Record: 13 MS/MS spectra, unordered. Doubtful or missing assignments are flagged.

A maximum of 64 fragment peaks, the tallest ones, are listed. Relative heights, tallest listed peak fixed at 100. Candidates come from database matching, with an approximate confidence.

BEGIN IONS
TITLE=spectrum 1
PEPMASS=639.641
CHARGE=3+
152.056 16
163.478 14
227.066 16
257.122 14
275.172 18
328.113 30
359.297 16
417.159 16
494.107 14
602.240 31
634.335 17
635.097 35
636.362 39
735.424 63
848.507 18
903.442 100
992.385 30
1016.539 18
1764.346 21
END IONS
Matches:
1. (ac)-SDTANAAVEIGEEALEQK 90%
Modifications: acetylation on the N-terminus | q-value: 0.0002 | Observed mass: 1915.901 Da
Identified fragments:
903.442  y_8
602.240  b_6
328.113  b_3-18
1016.539  y_9
275.172  y_2
417.159  b_4
227.066  b_2-18
257.122  internal ANA

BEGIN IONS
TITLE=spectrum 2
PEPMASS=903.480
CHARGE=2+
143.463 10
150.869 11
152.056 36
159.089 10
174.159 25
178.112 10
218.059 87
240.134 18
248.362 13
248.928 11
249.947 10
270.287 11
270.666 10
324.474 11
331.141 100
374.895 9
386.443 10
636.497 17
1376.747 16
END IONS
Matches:
1. GC(cam)IVDANM(ox)SALSLVIVK 60%
2. another sequence or form 40%
Observed mass: 1804.945 Da
Identified fragments:
331.141  b_3
218.059  b_2
1376.747  y_13

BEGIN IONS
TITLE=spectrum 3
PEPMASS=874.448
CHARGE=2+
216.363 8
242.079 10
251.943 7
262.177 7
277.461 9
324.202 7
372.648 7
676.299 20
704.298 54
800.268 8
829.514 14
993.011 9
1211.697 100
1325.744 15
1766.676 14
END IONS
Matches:
1. DSGYNPDAVVTELVLR 60%
2. another sequence or form 40%
Observed mass: 1746.881 Da
Identified fragments:
1211.697  y_11
1325.744  y_12
829.514  y_7
242.079  b_3-18

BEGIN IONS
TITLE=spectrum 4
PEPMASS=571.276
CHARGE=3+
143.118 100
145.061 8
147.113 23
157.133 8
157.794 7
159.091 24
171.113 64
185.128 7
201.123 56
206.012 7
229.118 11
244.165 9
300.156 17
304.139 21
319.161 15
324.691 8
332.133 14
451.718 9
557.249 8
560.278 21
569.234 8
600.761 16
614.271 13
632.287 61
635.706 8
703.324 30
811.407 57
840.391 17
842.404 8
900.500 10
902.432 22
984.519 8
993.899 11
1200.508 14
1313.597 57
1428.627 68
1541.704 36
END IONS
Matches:
1. VALDLSDSAHAPSEGDK 99%
Modifications: none | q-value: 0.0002 | Observed mass: 1710.806 Da
Identified fragments:
143.118  a_2
1428.627  y_14
171.113  b_2
632.287  y_6
1313.597  y_13
201.123  internal LS
1541.704  y_15
703.324  y_7
147.113  y_1
840.391  y_8
300.156  internal ALD
600.761  y_12^2
319.161  y_3
1200.508  y_12
614.271  y_6-18
229.118  internal LD
557.249  y_11^2
157.133  internal AL-28
185.128  internal AL

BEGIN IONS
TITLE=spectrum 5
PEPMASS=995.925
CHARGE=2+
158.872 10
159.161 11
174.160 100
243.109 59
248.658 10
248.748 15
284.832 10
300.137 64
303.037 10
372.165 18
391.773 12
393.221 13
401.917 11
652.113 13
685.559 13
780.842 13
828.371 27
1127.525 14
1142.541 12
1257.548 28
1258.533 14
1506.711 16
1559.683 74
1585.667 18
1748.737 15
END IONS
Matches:
1. NQYDNVDDNDLYEAFR 90%
Modifications: none | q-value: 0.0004 | Observed mass: 1989.835 Da
Identified fragments:
243.109  b_2
1257.548  y_10
1585.667  y_13
1748.737  y_14
393.221  y_3

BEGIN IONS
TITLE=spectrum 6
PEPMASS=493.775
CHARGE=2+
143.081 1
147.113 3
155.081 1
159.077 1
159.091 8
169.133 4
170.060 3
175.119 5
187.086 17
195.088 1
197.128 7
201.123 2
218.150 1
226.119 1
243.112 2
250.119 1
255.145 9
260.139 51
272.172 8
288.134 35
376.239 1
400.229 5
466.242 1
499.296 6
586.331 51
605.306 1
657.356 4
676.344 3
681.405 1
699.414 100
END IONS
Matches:
1. TWLSVQPR 99%
Modifications: none | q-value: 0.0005 | Observed mass: 985.535 Da
Identified fragments:
699.414  y_6
260.139  a_2
586.331  y_5
288.134  b_2
255.145  y_2-17
272.172  y_2
159.091  W immonium
499.296  y_4
175.119  y_1
400.229  y_3
201.123  internal LS
681.405  y_6-18
226.119  internal QP

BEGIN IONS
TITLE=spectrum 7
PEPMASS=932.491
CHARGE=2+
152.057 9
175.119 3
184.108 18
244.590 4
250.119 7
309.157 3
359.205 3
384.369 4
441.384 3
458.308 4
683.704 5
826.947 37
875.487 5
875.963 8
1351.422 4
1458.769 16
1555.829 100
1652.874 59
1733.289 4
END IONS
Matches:
1. NPPPPVNFVEWEGLLR 90%
Modifications: none | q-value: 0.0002 | Observed mass: 1862.967 Da
Identified fragments:
1555.829  y_13
1652.874  y_14
826.947  y_14^2
184.108  a_2
1458.769  y_12
458.308  y_4
175.119  y_1
309.157  b_3

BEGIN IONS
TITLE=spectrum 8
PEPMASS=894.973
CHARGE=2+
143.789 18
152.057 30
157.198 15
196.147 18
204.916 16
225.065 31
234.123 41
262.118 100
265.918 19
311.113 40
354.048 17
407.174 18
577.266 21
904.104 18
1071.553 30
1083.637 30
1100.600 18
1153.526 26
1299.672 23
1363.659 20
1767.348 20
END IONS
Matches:
1. NFISDEPVLASNLLEK 60%
2. another sequence or form 40%
Observed mass: 1787.931 Da
Identified fragments:
262.118  b_2
234.123  a_2
1083.637  y_10
577.266  b_5

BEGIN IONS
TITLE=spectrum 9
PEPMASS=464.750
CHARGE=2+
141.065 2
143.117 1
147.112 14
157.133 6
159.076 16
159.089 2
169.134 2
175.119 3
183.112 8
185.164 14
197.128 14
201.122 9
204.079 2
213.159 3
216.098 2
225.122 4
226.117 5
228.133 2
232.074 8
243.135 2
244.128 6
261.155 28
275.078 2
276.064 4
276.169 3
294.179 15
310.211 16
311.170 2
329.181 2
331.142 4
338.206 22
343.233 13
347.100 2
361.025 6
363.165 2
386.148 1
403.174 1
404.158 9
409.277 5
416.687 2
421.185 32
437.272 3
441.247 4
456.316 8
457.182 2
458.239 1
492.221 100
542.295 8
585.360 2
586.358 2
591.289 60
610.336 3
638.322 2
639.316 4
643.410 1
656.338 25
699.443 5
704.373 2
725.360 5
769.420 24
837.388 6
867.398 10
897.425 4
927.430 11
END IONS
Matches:
1. (pyro)-QLIVAC(cam)NK 99%
Modifications: cyclisation to pyroglutamate on the N-terminus and carbamidomethylation on C6 | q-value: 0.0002 | Observed mass: 927.485 Da
Identified fragments:
492.221  y_4
591.289  y_5
421.185  y_3
261.155  y_2
338.206  b_3
310.211  a_3
147.112  y_1
185.164  internal IV-28
197.128  a_2
404.158  y_3-17
232.074  internal AC(cam)
244.128  y_2-17
409.277  a_4
331.142  internal VAC(cam)
225.122  b_2
437.272  b_4
213.159  internal IV
275.078  internal C(cam)N
204.079  internal AC(cam)-28
704.373  y_6
403.174  y_3-18

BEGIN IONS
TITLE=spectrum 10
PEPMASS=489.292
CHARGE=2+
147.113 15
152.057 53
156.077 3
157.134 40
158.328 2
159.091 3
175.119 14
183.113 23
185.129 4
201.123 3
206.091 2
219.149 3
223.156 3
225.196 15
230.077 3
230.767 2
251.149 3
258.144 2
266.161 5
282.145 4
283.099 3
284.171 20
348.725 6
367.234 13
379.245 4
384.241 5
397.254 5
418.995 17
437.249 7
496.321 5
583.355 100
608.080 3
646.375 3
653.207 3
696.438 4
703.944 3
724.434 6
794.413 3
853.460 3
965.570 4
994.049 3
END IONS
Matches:
1. (pyro)-QVAISVLHK 99%
Modifications: cyclisation to pyroglutamate on the N-terminus | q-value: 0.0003 | Observed mass: 976.569 Da
Identified fragments:
583.355  y_5
157.134  internal AI-28
183.113  a_2
284.171  y_2
147.113  y_1
437.249  internal SVLH
348.725  y_6^2
397.254  y_3
266.161  y_2-18
384.241  y_7^2
496.321  y_4
185.129  internal AI
696.438  y_6
282.145  b_3
379.245  y_3-18
251.149  internal LH
201.123  internal IS
223.156  internal LH-28

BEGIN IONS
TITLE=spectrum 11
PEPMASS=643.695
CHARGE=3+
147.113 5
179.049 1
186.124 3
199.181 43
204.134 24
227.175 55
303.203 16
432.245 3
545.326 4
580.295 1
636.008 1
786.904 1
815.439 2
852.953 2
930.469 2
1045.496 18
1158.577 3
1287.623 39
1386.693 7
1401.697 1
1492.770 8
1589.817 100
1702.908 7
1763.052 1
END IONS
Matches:
1. ILIPGILRYDDDIEVGK 99%
Modifications: none | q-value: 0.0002 | Observed mass: 1928.063 Da
Identified fragments:
1589.817  y_14
227.175  b_2
199.181  a_2
204.134  y_2
303.203  y_3
1492.770  y_13
1702.908  y_15
147.113  y_1
545.326  y_5
186.124  y_2-18
432.245  y_4
786.904  y_14-17^2

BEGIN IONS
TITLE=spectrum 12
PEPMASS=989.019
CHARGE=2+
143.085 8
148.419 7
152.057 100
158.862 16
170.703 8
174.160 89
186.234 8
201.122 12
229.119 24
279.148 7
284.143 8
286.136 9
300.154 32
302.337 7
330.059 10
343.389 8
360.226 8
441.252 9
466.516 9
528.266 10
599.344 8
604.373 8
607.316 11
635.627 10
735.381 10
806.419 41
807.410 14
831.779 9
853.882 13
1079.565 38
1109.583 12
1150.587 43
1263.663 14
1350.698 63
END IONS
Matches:
1. EVLGEVSLASSVAQFNQAK 99%
Modifications: none | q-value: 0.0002 | Observed mass: 1976.023 Da
Identified fragments:
1350.698  y_13
1150.587  y_11
806.419  y_7
1079.565  y_10
300.154  internal LGE
229.119  b_2
1263.663  y_12
201.122  a_2
607.316  y_5
528.266  b_5
735.381  y_6

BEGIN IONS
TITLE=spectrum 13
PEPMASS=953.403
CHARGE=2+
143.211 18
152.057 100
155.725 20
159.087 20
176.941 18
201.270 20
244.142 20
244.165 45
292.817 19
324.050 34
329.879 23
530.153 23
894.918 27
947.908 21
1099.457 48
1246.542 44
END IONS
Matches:
1. QEC(cam)ELFTC(cam)SDQTYPK 60%
2. another sequence or form 40%
Observed mass: 1904.791 Da
Identified fragments:
1099.457  y_9
244.165  y_2
1246.542  y_10
530.153  b_4-17

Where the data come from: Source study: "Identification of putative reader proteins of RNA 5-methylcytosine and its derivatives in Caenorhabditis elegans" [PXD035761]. The specimen is from Caenorhabditis elegans. Protease used: trypsin. The instrument used was Q Exactive. Fragments with a clear isotope pattern were recalculated as singly charged ions.